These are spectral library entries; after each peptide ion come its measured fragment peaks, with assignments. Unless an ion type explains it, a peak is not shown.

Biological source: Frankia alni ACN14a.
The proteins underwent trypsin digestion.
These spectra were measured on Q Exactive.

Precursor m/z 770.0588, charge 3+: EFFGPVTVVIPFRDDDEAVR
169.1337 30 internal-PV-CO
175.1191 26 y1
197.1284 9 internal-PV
249.1235 70 a2
259.1081 12 b2-H2O
277.1180 32 b2
345.2249 9 y3
406.1760 15 b3-H2O
463.1970 9 b4-H2O
474.2679 28 y4
589.2941 14 y5
610.2859 24 y10^2+
666.8318 17 y11^2+
716.3665 39 y12^2+
765.8994 37 y13^2+
816.4241 100 y14^2+
865.9627 20 y15^2+
914.4850 82 y16^2+
942.9961 90 y17^2+
1016.5300 63 y18^2+
1202.5393 14 y10-NH3
Match confidence: 0.99

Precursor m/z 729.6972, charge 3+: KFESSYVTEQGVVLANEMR
175.1192 22 y1
186.0876 7 internal-QG
231.0972 10 internal-TE
258.1609 9 b2-H2O
306.1593 20 y2
549.2440 27 y4
620.2823 76 y5
628.7951 14 b11^2+
733.3666 85 y6
832.4352 100 y7
841.4104 33 b7
924.4454 12 b8-H2O
931.5069 15 y8
942.4592 14 b8
988.5255 46 y9
1071.4976 11 b9
1099.5602 6 y10-NH3
1116.5895 17 y10
1256.5807 27 b11
1355.6528 11 b12
Match confidence: 0.99

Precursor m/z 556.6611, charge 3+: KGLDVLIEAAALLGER
115.0871 6 internal-AA-CO
143.0814 10 internal-AA
157.1337 11 internal-AL-CO
175.1192 43 y1
185.1286 7 internal-AL
243.1343 11 internal-IE
304.1630 6 y2
344.1557 11 y3-NH3
361.1832 100 y3
414.2337 10 b4
434.7597 18 b8^2+
457.2416 8 y4-NH3
470.2792 29 b9^2+
474.2669 96 y4
505.7981 8 b10^2+
513.3047 18 b5
587.3512 64 y5
626.3899 65 b6
658.3884 68 y6
729.4259 46 y7
739.4727 40 b7
800.4620 34 y8
868.5139 50 b8
929.5054 24 y9
939.5518 37 b9
1010.5858 22 b10
1081.6241 32 b11
1194.7123 7 b12
Match confidence: 0.99

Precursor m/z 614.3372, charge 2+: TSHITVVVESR
86.0973 29 imm. L/I
110.0717 67 imm. H
175.1193 40 y1
223.1557 21 internal-HI-CO
251.1510 19 internal-HI
262.1509 29 y2
308.1355 20 b3-H2O
326.1460 67 b3
439.2301 11 b4
490.2615 10 y4
520.3004 28 y9^2+
589.3337 22 y5
605.3278 10 precursor-H2O^2+
688.3972 14 y6
789.4487 100 y7
902.5350 47 y8
Match confidence: 0.99

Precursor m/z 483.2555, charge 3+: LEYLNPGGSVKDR
102.0556 17 imm. E
136.0759 93 imm. Y
155.0817 15 internal-PG
175.1192 75 y1
215.1393 99 a2
228.1341 21 internal-LN
243.1341 52 b2
249.1599 43 internal-YL-CO
277.1547 33 internal-YL
408.2224 100 y8^2+
465.2449 29 y9^2+
603.3215 24 y11^2+
661.3635 15 y6
718.3838 31 y7
815.4374 98 y8
929.4792 24 y9
Match confidence: 0.99

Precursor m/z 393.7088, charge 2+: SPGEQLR
60.0452 8 a1
70.0659 94 imm. P
86.0971 35 imm. L/I
112.0873 10 imm. R-NH3
155.0815 9 internal-PG
157.0972 53 a2
158.0906 7 y1-NH3
175.1192 51 y1
185.0919 18 b2
224.1028 5 b3-H2O
242.1140 4 b3
288.2035 6 y2
350.1929 100 y6^2+
416.2610 18 y3
545.3050 15 y4
602.3259 62 y5
Match confidence: 0.99